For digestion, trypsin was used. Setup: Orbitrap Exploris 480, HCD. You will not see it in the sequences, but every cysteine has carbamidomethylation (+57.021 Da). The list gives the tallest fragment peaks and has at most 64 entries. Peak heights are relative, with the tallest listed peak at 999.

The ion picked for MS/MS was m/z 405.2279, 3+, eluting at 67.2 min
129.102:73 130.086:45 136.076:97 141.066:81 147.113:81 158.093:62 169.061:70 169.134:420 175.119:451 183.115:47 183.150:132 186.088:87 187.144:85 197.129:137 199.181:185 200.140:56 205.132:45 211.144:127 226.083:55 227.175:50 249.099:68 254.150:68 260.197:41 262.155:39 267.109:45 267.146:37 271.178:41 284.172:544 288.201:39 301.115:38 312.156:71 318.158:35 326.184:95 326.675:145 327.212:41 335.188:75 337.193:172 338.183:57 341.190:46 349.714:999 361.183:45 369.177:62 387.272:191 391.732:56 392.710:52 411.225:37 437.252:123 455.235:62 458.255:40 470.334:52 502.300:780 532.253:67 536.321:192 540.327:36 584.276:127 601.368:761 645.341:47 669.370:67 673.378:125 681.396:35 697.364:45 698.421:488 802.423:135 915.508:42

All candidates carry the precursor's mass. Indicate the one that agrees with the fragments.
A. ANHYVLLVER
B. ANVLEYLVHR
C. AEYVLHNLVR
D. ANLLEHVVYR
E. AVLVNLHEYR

D, peptide ANLLEHVVYR. Matches among the b and y ions: 2 for A, 2 for B, 2 for C, 10 for D and 2 for E.

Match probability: 99%
Peak assignments: Imm-Y = 136.076; a2 = 158.093; b2-NH3 = 169.061; y1 = 175.119; b2 = 186.088; a3 = 271.178; y5^2 = 337.193; y2 = 338.183; y6-H2O^2 = 392.710; y3 = 437.252; y7^2 = 458.255; y4 = 536.321; y5 = 673.378; y6 = 802.423; y7 = 915.508